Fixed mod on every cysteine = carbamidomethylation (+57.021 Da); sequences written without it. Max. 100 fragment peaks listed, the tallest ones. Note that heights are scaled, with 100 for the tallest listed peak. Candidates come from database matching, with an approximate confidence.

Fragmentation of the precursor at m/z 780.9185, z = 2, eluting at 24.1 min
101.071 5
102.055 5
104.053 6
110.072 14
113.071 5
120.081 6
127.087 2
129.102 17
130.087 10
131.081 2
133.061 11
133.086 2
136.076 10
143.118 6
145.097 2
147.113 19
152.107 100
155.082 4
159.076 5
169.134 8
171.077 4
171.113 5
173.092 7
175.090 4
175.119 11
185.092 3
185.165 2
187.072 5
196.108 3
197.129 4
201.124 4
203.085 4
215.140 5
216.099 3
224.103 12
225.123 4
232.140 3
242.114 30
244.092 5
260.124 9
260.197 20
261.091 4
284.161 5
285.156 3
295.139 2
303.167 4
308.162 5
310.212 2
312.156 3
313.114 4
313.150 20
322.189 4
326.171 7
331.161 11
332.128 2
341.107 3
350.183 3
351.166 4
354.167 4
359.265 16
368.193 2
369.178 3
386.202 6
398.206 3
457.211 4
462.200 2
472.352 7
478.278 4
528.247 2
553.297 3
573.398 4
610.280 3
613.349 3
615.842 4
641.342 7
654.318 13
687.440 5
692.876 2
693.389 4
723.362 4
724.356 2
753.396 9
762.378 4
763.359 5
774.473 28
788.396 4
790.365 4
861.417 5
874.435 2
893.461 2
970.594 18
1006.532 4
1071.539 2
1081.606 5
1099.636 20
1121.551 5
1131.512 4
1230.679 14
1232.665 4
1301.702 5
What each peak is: 102.055 = imm E; 104.053 = imm M; 129.102 = y1-H2O+; 130.087 = y1-NH3+; 131.081 = a2+; 147.113 = y1+; 159.076 = b2+; 242.114 = b3-H2O+; 260.124 = b3+; 260.197 = y2+; 303.167 = a4+; 313.150 = b4-H2O+; 331.161 = b4+; 332.128 = int. AME; 359.265 = y3+; 398.206 = int. K[Crotonyl]SN; 457.211 = int. MEK[Crotonyl]; 462.200 = b5+; 472.352 = y4+; 528.247 = int. AMEK[Crotonyl]; 573.398 = y5+; 615.842 = y10++; 687.440 = y6+; 692.876 = y12-H2O++; 774.473 = y7+; 970.594 = y8+; 1099.636 = y9+; 1230.679 = y10+; 1301.702 = y11+
Likeliest peptide: ASTAMEK[Crotonyl]SNTIVLK
Reliability: 99%
Modifications: crotonylation on K7
Calculated mass: 1559.8229 Da
Precursor mass error: -0.3 ppm
Precursor neutral mass: 1559.822 Da
Residues whose order the peaks leave open: A1-S2

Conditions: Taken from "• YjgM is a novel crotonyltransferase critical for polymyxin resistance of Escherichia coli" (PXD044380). Taxon: Escherichia coli. The sample: material: whole-cell protein; genotype: wild type; extract: crotonyl-lysine peptide enrichment. Protein digestion was performed with trypsin. Spectra from Q Exactive, fragmentation method HCD.